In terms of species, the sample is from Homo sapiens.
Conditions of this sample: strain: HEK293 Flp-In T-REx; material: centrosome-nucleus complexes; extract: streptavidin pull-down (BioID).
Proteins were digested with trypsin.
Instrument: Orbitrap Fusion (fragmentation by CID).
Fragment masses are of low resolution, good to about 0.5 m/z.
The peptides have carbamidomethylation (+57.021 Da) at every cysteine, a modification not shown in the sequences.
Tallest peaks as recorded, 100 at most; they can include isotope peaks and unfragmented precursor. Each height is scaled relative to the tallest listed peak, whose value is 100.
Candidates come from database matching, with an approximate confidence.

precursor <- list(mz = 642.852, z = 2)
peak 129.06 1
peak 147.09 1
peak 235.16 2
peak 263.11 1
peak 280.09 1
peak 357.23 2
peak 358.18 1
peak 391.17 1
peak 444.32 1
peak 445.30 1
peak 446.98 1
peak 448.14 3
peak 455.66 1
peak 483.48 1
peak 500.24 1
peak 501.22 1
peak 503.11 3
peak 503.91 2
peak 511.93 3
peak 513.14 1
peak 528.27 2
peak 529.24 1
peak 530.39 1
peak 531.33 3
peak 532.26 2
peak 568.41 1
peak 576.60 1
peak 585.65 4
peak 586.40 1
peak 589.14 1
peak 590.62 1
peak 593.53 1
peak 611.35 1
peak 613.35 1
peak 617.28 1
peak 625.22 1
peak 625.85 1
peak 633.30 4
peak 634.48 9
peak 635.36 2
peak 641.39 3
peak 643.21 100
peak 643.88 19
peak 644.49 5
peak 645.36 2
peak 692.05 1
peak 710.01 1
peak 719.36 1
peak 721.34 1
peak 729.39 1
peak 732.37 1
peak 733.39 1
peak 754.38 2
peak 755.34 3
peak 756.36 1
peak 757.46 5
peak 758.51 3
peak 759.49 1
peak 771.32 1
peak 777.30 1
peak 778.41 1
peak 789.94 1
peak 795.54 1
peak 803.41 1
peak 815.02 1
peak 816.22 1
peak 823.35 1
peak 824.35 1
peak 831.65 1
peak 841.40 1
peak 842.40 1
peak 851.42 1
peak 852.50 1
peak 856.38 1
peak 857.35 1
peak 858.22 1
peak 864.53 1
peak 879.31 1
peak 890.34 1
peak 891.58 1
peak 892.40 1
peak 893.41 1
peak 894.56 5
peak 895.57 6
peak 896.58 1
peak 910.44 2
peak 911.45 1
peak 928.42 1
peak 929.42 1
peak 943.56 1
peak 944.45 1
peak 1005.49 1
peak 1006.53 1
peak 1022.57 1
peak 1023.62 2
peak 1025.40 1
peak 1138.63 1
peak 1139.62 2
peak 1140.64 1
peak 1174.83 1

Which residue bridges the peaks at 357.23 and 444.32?
A gap of 87.09 fits serine (S), residue mass 87.03.

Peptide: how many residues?
It has 11 residues.

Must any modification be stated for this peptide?
None.

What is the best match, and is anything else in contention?
DFQHLISSPLK [firm, 99%]

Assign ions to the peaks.
147.09 y1, 357.23 y3, 444.32 y4, 531.33 y5, 757.46 y7, 894.56 y8, 448.14 y8++, 1022.57 y9, 511.93 y9++, 585.65 y10++, 263.11 b2, 391.17 b3, 528.27 b4, 754.38 b6, 841.40 b7, 928.42 b8, 1025.40 b9, 1138.63 b10, 129.06 y1-H2O, 1005.49 y9-NH3, 823.35 b7-H2O, 910.44 b8-H2O, 235.16 a2, 500.24 a4, 613.35 a5, 358.18 y3 13C, 1006.53 y9-NH3 13C

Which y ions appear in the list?
y1, y3, y4, y5, y7, y8, y9 and y10.